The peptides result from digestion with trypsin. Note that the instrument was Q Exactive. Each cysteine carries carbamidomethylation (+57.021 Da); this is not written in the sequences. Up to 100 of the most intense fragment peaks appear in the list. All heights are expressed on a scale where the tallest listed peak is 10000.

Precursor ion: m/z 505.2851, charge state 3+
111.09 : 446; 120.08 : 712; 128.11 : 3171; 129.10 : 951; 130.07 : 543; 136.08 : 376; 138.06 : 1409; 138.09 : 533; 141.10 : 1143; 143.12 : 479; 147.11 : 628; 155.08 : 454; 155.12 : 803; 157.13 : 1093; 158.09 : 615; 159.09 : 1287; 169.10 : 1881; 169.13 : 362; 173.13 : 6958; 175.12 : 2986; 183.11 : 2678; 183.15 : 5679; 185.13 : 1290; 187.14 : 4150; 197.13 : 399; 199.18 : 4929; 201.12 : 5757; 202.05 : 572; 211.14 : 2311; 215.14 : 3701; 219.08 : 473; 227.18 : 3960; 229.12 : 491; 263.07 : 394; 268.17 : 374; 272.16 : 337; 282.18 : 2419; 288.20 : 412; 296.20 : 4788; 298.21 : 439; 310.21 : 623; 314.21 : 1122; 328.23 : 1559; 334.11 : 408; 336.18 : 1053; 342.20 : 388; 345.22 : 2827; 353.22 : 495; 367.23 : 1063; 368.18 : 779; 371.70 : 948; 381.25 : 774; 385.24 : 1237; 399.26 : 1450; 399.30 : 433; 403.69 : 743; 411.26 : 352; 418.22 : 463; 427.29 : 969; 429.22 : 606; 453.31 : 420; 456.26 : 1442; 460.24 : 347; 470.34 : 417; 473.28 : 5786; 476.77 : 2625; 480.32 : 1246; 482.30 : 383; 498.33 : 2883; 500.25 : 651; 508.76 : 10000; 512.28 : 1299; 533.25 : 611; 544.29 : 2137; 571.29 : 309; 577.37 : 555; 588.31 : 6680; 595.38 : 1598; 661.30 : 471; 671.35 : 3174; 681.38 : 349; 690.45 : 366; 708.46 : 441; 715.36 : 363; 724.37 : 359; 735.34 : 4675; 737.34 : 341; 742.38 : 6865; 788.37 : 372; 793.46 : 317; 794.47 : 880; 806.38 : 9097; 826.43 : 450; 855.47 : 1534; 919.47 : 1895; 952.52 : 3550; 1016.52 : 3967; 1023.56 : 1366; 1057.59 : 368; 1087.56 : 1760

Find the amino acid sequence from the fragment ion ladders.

The precursor ion at m/z 505.2851 carries charge 3+, so its neutral mass is 1512.833 Da.

We read the y series from the C-terminus, starting from water plus a proton (19.018):
y1 175.12: +156.10 = R
y2 288.20: +113.08 = L/I
y3 345.22: +57.02 = G
y4 473.28: +128.06 = Q
y5 588.31: +115.03 = D
y6 735.34: +147.03 = M(+15.99)
y7 806.38: +71.04 = A
y8 919.47: +113.09 = L/I
y9 1016.52: +97.05 = P
y10 1087.56: +71.04 = A
Beyond the last y ion, up to the whole peptide (MH+): 426.28 = an unread stretch

From the N-terminus, the b series, with one proton (1.007) as its origin:
b2 201.12: +200.11 = maybe L/I + S, or T + V; order not shown
b3 314.21: +113.09 = L/I
b4 427.29: +113.08 = L/I
b5 498.33: +71.04 = A
b6 595.38: +97.05 = P
b7 708.46: +113.08 = L/I

So far the sequence reads [gap 200.11]LLAPLAM(ox)DQGLR, with masses in place of the unread parts. L is written for L/I.

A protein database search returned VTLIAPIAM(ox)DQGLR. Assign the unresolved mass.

200.11 = VT (calculated 200.116)
Its calculated mass is 1512.833 Da, and the precursor gives 1512.833.

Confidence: 99%
Explained peaks: AP-CO internal at 141.10, IA-CO internal at 157.13, y1-NH3 at 158.09, AP internal at 169.10, a2 at 173.13, y1 at 175.12, b2-H2O at 183.11, PI-CO internal at 183.15, IA internal at 185.13, TL-CO internal at 187.14, TL-H2O internal at 197.13, LI-CO internal at 199.18, b2 at 201.12, PI internal at 211.14, TL internal at 215.14, AM(ox) internal at 219.08, LI internal at 227.18, M(ox)D internal at 263.07, IAP internal at 282.18, y2 at 288.20, b3-H2O at 296.20, LIA internal at 298.21, TLI-H2O internal at 310.21, b3 at 314.21, TLI internal at 328.23, AM(ox)D internal at 334.11, y6-CH4SO++ at 336.18, y3 at 345.22, APIA internal at 353.22, y6++ at 368.18, y7-CH4SO++ at 371.70, TLIA internal at 399.26, a4 at 399.30, y7++ at 403.69, b4 at 427.29, PIAM(ox) internal at 429.22, y4-NH3 at 456.26, y8++ at 460.24, a5 at 470.34, y4 at 473.28, y9-CH4SO++ at 476.77, b5-H2O at 480.32, b5 at 498.33, y9-NH3++ at 500.25, y9++ at 508.76, y10-CH4SO++ at 512.28, y10++ at 544.29, y5-NH3 at 571.29, b6-H2O at 577.37, y5 at 588.31, b6 at 595.38, y6-CH4SO at 671.35, b7-H2O at 690.45, b7 at 708.46, y6 at 735.34, y7-CH4SO at 742.38, y7-H2O at 788.37, y7 at 806.38, y8-CH4SO at 855.47, y8 at 919.47, y9-CH4SO at 952.52, y9 at 1016.52, b10-H2O at 1023.56, y10 at 1087.56